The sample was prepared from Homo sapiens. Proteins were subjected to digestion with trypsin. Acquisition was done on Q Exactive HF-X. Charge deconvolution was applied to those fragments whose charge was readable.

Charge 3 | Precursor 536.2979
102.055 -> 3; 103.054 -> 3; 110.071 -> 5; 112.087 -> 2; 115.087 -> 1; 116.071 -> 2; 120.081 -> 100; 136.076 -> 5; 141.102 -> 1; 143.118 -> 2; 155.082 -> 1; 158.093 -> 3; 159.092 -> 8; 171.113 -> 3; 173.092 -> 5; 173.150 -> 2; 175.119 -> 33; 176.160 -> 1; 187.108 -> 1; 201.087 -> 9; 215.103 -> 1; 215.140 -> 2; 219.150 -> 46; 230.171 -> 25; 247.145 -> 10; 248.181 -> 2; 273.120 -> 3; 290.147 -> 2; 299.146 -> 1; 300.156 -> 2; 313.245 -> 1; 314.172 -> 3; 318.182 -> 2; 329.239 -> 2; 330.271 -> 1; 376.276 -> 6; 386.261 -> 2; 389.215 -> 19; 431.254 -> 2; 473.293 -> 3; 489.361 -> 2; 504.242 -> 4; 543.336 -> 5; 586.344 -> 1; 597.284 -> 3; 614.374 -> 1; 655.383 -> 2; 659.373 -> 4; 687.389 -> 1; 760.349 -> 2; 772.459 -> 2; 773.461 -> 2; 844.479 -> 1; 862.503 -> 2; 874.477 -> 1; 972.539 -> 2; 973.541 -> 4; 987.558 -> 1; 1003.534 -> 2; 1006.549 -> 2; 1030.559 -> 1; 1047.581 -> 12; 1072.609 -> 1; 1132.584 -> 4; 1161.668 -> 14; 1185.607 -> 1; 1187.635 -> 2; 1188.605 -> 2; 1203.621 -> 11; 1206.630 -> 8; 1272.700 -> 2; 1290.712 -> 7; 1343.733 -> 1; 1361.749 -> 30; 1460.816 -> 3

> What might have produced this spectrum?
* FVAELWK[TMT6plex]DVDR, 0.99

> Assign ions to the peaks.
mz,ion
102.055,immonium E
112.087,immonium R-NH3
120.081,immonium F
143.118,internal VA-CO
158.093,y1-NH3
159.092,immonium W
171.113,internal VA
173.092,internal AE-CO
175.119,y1
187.108,internal DV-CO
201.087,internal AE
215.103,internal DV
219.150,a2
230.171,cleaved tag
247.145,b2
273.120,y2-NH3
290.147,y2
300.156,internal VAE
314.172,internal AEL
318.182,b3
389.215,y3
431.254,y5(2+)
473.293,internal K[TMT6plex]D
504.242,y4
659.373,b9(2+)
687.389,internal K[TMT6plex]DVD
772.459,internal LWK[TMT6plex]D
773.461,internal LWK[TMT6plex]D iso1
844.479,y5-NH3
1030.559,y6-NH3
1047.581,y6

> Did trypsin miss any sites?
1, C-terminal to K7.

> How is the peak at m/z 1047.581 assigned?
m/z 1047.581 corresponds to y6, i.e. the last 6 residues (WKDVDR), charge 1+.